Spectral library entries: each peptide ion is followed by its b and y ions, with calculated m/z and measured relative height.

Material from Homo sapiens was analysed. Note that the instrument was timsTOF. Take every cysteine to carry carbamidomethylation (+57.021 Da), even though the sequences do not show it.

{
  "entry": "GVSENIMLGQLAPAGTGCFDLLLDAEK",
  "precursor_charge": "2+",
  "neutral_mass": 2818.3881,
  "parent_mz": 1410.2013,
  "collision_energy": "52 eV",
  "peaks": [[1606.778,0.43,"y15"],[1438.688,0.44,"y13"],[1142.587,0.65,"b11"],[731.339,0.29,"b7"],[688.388,1.00,"y6"],[600.299,0.41,"b6"],[462.219,0.93,"y4"]]
}

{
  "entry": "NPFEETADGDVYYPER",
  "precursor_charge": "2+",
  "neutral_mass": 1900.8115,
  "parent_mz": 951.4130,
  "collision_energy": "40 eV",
  "peaks": [[1543.655,0.41,"y13"],[1113.485,0.40,"y9"],[998.458,0.48,"y8"],[826.409,0.62,"y6"],[718.304,0.49,"b6"],[564.278,1.00,"y4"],[401.214,0.67,"y3"]]
}

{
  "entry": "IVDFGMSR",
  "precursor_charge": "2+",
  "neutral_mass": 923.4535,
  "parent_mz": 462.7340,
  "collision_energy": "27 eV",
  "peaks": [[811.377,0.16,"y7"],[712.308,1.00,"y6"],[663.317,0.37,"b6"],[597.281,0.28,"y5"],[532.277,0.16,"b5"],[450.213,0.23,"y4"],[393.191,0.21,"y3"],[328.187,0.32,"b3"],[213.160,0.14,"b2"]]
}

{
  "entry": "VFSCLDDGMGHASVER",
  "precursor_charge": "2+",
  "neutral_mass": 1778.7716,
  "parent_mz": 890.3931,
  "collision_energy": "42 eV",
  "peaks": [[1290.524,0.27,"b12"],[1286.579,0.52,"y12"],[1219.487,0.77,"b11"],[1173.495,0.41,"y11"],[1058.468,0.43,"y10"],[943.441,0.41,"y9"],[837.345,0.32,"b7"],[755.379,1.00,"y7"],[722.318,0.34,"b6"],[698.358,0.83,"y6"],[561.299,0.50,"y5"],[494.207,0.42,"b4"],[490.262,0.51,"y4"],[403.230,0.59,"y3"],[304.162,0.91,"y2"],[247.144,0.59,"b2"]]
}

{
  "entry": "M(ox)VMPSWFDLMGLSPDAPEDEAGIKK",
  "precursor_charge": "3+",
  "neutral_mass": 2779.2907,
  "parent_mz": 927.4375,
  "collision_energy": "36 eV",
  "peaks": [[1356.664,0.25,"y13"],[1317.135,0.39,"y24²⁺"],[1269.632,0.30,"y12"],[1267.601,0.27,"y23²⁺"],[1254.536,0.24,"b10"],[1202.080,0.80,"y22²⁺"],[1153.554,0.25,"y21²⁺"],[1123.495,0.26,"b9"],[1110.038,0.30,"y20²⁺"],[1057.552,0.16,"y10"],[1016.998,0.70,"y19²⁺"],[986.515,0.39,"y9"],[943.464,0.39,"y18²⁺"],[895.384,0.22,"b7"],[763.888,0.21,"y15²⁺"],[748.316,0.29,"b6"],[735.378,0.22,"y14²⁺"],[678.836,0.38,"y13²⁺"],[645.393,0.27,"y6"],[635.320,0.34,"y12²⁺"],[562.236,0.17,"b5"],[529.280,0.32,"y10²⁺"],[493.761,0.25,"y9²⁺"],[475.204,0.16,"b4"],[378.152,0.89,"b3"],[247.111,1.00,"b2"]]
}

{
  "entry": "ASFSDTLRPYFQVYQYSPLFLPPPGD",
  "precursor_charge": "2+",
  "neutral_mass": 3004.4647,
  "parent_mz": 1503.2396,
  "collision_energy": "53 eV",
  "peaks": [[1493.731,0.35,"y13"],[1039.546,0.44,"y10"],[952.514,0.38,"y9"],[742.377,0.30,"y7"],[595.309,0.31,"y6"],[482.225,1.00,"y5"],[385.172,0.87,"y4"],[288.119,0.71,"y3"]]
}

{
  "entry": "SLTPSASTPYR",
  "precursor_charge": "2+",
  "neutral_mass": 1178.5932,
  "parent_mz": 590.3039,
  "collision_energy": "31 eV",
  "peaks": [[1092.568,0.08,"y10"],[979.484,0.19,"y9"],[878.437,1.00,"y8"],[781.384,0.42,"y7"],[745.373,0.24,"b8"],[694.352,0.19,"y6"],[623.315,0.43,"y5"],[536.283,0.35,"y4"],[435.235,0.37,"y3"],[338.182,0.10,"y2"],[302.171,0.43,"b3"],[201.123,0.49,"b2"]]
}

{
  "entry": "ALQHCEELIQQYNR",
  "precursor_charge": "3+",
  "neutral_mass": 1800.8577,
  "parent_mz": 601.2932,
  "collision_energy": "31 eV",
  "peaks": [[1222.589,0.17,"b10"],[1094.530,0.37,"b9"],[981.446,0.97,"b8"],[934.510,0.10,"y7"],[868.362,0.81,"b7"],[821.426,0.45,"y6"],[809.376,0.64,"y12²⁺"],[739.319,0.48,"b6"],[708.342,1.00,"y5"],[610.277,0.13,"b5"],[580.284,0.49,"y4"],[491.227,0.47,"b8²⁺"],[452.225,0.57,"y3"],[450.246,0.18,"b4"],[434.685,0.68,"b7²⁺"],[411.217,0.74,"y6²⁺"],[370.163,0.42,"b6²⁺"],[354.675,0.43,"y5²⁺"]]
}

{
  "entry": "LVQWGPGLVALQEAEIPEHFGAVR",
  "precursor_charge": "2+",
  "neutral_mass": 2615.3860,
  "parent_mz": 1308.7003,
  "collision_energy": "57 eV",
  "peaks": [[1482.734,0.21,"y13"],[1262.726,0.21,"b12"],[1225.632,0.59,"y11"],[1025.553,0.40,"y9"],[950.546,0.33,"b9"],[912.469,0.74,"y8"],[851.477,1.00,"b8"],[738.393,0.29,"b7"],[686.373,0.58,"y6"],[584.319,0.33,"b5"],[549.314,0.30,"y5"],[341.218,0.42,"b3"]]
}

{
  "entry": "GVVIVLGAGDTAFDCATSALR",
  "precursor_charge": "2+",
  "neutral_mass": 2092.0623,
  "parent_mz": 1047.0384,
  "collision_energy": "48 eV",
  "peaks": [[1625.759,0.53,"y16"],[1512.675,0.27,"y15"],[1455.653,0.67,"y14"],[1384.616,0.29,"y13"],[1327.595,0.50,"y12"],[1212.568,0.39,"y11"],[1200.662,0.33,"b13"],[1111.520,0.21,"y10"],[1040.483,0.36,"y9"],[982.557,0.45,"b11"],[893.415,0.26,"y8"],[881.509,1.00,"b10"],[778.388,0.38,"y7"],[766.482,0.35,"b9"],[709.461,0.40,"b8"],[638.424,0.27,"b7"],[618.357,0.60,"y6"],[581.402,0.72,"b6"],[547.320,0.69,"y5"],[468.318,0.71,"b5"],[369.250,0.54,"b4"],[359.240,0.73,"y3"],[256.166,0.42,"b3"]]
}

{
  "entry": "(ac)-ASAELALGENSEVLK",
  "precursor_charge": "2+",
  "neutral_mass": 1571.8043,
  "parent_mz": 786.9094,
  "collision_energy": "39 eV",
  "peaks": [[1372.732,0.22,"y13"],[1172.652,0.36,"y11"],[1085.511,0.54,"b11"],[1059.568,0.40,"y10"],[988.531,0.15,"y9"],[875.447,0.58,"y8"],[818.425,0.17,"y7"],[755.393,0.50,"b8"],[698.372,0.40,"b7"],[689.383,0.32,"y6"],[585.288,1.00,"b6"],[514.251,0.47,"b5"],[401.167,0.86,"b4"],[359.265,0.46,"y3"],[272.124,0.51,"b3"]]
}